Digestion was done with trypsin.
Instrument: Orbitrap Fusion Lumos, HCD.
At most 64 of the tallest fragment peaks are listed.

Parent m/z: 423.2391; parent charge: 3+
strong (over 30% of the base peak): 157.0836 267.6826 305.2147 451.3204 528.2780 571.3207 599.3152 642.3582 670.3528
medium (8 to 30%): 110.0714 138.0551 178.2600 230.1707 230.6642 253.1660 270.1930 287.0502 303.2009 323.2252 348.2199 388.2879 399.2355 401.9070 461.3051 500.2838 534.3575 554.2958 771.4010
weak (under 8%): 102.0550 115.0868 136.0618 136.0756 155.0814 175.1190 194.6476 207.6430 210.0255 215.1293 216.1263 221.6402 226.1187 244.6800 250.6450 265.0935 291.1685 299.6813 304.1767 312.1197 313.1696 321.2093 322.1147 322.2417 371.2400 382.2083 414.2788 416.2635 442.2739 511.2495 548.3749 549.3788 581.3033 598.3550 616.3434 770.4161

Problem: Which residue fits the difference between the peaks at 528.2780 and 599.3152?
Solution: Observed 71.0372, residue mass 71.0371, matched to alanine (A).

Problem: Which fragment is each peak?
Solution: 451.32 = y1; 598.36 = y2; 299.68 = y2(2+); 270.19 = b2; 399.24 = b3; 528.28 = b4; 599.32 = b5; 670.35 = b6; 534.36 = y2-CH4SO; 267.68 = y2-CH4SO(2+); 291.17 = y2-NH3(2+); 253.17 = b2-NH3; 382.21 = b3-NH3; 511.25 = b4-NH3; 581.30 = b5-H2O; 371.24 = a3; 500.28 = a4; 571.32 = a5; 642.36 = a6; 401.91 = p-CH4SO(3+); 102.06 = Imm-E; 305.21 = cleaved tag

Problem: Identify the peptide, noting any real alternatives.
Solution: LREEAAM[+15.9949]K[+304.2071] - 0.99

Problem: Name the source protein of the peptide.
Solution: Protein FAM162A (Fam162a, Q9D6U8), residues 144 to 151.

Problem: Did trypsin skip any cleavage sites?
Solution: No cut occurred after R2, so the count is 1.

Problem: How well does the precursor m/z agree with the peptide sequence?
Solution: By calculation the m/z is 423.2382, which means an error of +2.2 ppm.

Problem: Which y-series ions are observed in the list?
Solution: y1 and y2.